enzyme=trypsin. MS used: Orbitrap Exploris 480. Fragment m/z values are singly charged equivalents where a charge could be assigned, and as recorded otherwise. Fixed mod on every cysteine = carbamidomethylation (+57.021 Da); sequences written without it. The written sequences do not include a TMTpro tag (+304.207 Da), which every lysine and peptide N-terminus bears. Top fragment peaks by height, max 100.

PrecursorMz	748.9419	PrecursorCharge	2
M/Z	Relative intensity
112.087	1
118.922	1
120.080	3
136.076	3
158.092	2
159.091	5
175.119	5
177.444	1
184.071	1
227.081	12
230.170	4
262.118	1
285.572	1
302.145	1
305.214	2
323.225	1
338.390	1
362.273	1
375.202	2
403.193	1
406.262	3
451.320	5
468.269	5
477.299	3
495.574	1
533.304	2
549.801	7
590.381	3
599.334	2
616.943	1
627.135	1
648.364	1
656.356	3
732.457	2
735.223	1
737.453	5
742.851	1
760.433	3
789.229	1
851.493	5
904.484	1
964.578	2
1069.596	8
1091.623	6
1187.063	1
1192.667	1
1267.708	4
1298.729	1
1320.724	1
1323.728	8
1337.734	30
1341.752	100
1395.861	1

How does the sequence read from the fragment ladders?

A precursor at m/z 748.9419 with charge 2+ means a neutral mass of 1495.869 Da.

We read the y series from the C-terminus, starting from water plus a proton (19.018):
y1 175.119: +156.101 = R
y 533.304: +358.185 = a gap, left open
y 760.433: +227.129 = possibly A + R, or L/I + N, or Q + V
y 1091.623: +331.190 = a gap, left open
From the last y ion to the whole peptide (MH+): 405.25 = T with the terminal +304.21

b ladder, starting at 1.007 for a proton, read from the N-terminus:
b1 406.262: +405.255 = T with the terminal +304.21
b2 477.299: +71.037 = A
b3 590.381: +113.082 = L/I
b4 737.453: +147.072 = F
b5 851.493: +114.040 = N
b6 964.578: +113.085 = L/I

That gives TALFNL{358.185}R; these steps do not settle the rest. L stands for leucine or isoleucine, which have the same mass.

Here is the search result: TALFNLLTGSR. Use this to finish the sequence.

358.185: LTGS, 358.185 by calculation
Calculated mass 1495.868 Da; observed 1495.869 Da.

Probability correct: 0.99
Ions assigned:
112.087 → immonium R-NH3
120.080 → immonium F
158.092 → y1-NH3
175.119 → y1
302.145 → y3-NH3
305.214 → whole tag
403.193 → y4-NH3
406.262 → b1
477.299 → b2
533.304 → y5
590.381 → b3
737.453 → b4
760.433 → y7
851.493 → b5
964.578 → b6
1091.623 → y10